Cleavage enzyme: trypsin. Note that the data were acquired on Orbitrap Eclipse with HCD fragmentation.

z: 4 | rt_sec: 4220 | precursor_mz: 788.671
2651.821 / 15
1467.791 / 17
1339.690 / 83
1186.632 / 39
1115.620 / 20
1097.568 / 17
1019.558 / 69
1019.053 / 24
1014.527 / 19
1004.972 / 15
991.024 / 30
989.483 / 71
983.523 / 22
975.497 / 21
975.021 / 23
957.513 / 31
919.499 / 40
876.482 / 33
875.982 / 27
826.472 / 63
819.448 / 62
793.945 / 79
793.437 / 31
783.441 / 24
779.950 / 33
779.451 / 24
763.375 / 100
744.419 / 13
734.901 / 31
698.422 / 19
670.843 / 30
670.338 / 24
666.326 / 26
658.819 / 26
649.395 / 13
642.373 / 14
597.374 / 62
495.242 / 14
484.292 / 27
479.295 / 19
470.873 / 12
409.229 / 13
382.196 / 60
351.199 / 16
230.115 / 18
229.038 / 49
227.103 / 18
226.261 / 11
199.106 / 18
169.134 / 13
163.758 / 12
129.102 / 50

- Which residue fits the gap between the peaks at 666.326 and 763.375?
  The residue matching the gap of 97.049 is proline (P), residue mass 97.053.

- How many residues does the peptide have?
  Length: 30 residues.

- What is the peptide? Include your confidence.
  1) RDVLITQMGTAQSIGLKPGPVPEPGAEPHR (very high)

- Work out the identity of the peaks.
  internal-PE-CO 199.11, internal-PE 227.10, internal-TQ 230.12, y7^2+ 382.20, y3 409.23, b4 484.29, y9^2+ 495.24, b5 597.37, y6 666.33, y13^2+ 670.34, y13^2+ isotope 670.84, b6 698.42, y7 763.38, y16^2+ 819.45, b7 826.47, y17^2+ 875.98, y17^2+ isotope 876.48, y18^2+ 919.50, b8 957.51, b19-H2O^2+ 975.02, y19^2+ 983.52, y9 989.48, b9 1014.53, y20^2+ 1019.05, b10-H2O 1097.57, b11 1186.63, y13 1339.69, y14 1467.79

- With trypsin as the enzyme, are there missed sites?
  1 found, after R1.

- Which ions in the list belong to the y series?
  y3, y6, y7, y9, y13, y14, y16, y17, y18, y19 and y20.

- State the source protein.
  Protein bassoon (BSN, Q9UPA5), residues 1814 to 1843.

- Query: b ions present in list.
  b4, b5, b6, b7, b8, b9 and b11.